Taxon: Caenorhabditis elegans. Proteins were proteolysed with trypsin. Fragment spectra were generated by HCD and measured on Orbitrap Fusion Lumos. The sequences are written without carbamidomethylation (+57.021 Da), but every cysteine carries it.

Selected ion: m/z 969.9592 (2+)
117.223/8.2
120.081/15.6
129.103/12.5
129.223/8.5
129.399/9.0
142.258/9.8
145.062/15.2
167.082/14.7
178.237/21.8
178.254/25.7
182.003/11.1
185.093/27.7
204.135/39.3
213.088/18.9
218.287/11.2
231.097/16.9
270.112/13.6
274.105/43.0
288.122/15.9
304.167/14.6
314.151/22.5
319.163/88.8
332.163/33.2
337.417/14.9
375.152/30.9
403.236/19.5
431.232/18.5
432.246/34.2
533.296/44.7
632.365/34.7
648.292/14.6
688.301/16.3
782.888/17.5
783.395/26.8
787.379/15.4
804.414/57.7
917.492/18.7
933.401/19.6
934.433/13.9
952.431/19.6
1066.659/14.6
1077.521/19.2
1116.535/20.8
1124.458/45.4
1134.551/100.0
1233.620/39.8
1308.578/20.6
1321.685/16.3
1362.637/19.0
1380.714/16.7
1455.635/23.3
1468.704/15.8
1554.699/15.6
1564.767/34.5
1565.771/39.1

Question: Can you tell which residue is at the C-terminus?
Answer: Lysine [K].

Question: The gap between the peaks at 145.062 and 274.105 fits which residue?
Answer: They sit 129.043 apart, and that matches glutamate (E) (residue mass 129.043).

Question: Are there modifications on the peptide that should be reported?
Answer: The answer is yes: deamidation on N17.

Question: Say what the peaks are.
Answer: y2 204.135, y3 319.163, y4 432.246, y5 533.296, y6 632.365, y8 804.414, y9 917.492, y10 1077.521, y11 1134.551, y12 1233.620, y15 1564.767, y15²⁺ 782.888, b2 145.062, b3 274.105, b4 375.152, y1-H2O 129.103, y8-NH3 787.379, y11-H2O 1116.535, b7-H2O 688.301, internal PS-H2O 167.082, internal PS 185.093, internal ET-H2O 213.088, internal ET 231.097, internal GET-H2O 270.112, internal GET 288.122, internal FVG 304.167, internal PSF-H2O 314.151, internal PSF 332.163, internal PSFV 431.232, immonium F 120.081, y15²⁺ iso1 783.395, y15 iso1 1565.771

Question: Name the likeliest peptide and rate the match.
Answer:
1) SGETPSFVGCIGDVTLN[+0.9840]GK [confident]